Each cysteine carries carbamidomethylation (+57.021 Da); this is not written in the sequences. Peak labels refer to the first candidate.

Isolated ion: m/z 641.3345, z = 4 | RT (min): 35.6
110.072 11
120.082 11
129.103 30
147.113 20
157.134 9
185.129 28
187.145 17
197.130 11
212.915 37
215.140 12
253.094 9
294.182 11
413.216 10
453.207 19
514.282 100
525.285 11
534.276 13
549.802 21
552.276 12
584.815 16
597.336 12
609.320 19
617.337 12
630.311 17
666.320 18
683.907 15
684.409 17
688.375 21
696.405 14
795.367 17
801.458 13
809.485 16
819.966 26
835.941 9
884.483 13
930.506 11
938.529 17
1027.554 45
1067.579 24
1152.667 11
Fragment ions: Imm-H at 110.07; y1-H2O at 129.10; y1 at 147.11; b2 at 253.09; y3 at 413.22; b4 at 453.21; b5-H2O at 534.28; b5 at 552.28; b6 at 666.32; y12^2 at 683.91; y12^2+i at 684.41; b7 at 795.37; y15^2 at 819.97; y16^2 at 884.48; y10 at 1152.67
Match: HDLSVNEEGSQTISAQKIIVHEK (90%)
Formula: C109H180N32O39
Monoisotopic mass: 2561.3085 Da
Explained intensity: 32%
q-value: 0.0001
Protein match: Elastase 3 like isoform X1 (ela3l, A0A8M9QDY3)
Protein positions: 88-110
Organism: Danio rerio
Residues whose order the peaks leave open: H1-D2, L3-S4, G9-Q11, T12-I13, S14-V20, H21-E22
Another precursor seems to contribute: LTEELVEHIAK, charge 2, m/z 641.36; its peaks: b2 at 215.14; y5 at 597.34; y6 at 696.41; y7 at 809.49; y8 at 938.53; y9 at 1067.58

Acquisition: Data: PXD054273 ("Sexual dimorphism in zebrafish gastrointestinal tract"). In terms of species, the sample is from Danio rerio. Experimental condition: material: gastrointestinal tract. The digestion used trypsin. Instrument: Q Exactive HF, HCD.